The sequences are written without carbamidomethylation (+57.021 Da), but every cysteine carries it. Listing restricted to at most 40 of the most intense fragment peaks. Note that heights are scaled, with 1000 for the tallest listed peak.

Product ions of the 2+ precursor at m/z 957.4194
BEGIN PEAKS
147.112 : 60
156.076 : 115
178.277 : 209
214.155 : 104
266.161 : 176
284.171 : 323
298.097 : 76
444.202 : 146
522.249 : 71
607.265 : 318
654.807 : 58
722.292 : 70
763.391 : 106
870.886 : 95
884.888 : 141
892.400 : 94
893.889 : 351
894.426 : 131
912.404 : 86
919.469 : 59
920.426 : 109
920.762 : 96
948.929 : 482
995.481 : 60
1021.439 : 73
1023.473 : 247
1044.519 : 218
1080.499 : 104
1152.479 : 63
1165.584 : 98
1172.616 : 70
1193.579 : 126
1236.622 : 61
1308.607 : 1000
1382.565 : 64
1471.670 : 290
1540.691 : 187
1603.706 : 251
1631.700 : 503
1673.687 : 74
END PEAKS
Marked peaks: 156.076 is y1, 884.888 is y13-NH3++, 870.886 is b13-H2O++, 214.155 is a2
Matches: {"QIYQDLFQDCHFYH": "about even, 60%", "anything else": "about even, 40%"}

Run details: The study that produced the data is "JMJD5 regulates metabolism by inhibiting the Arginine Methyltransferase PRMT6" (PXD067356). The study covers Homo sapiens and Mus musculus. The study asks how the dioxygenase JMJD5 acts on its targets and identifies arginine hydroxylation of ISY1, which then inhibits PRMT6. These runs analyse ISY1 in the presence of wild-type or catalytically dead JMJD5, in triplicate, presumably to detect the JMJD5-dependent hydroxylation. PAC digest on HILIC beads (KingFisher) with trypsin; nanoLC on 25 cm Aurora C18 column, 70 min gradient; Orbitrap Fusion Lumos, DIA mode (45 windows). Sample details: genotype: JMJD5 wild type. Digestion: trypsin. Fragmentation: HCD; instrument: Orbitrap Fusion Lumos.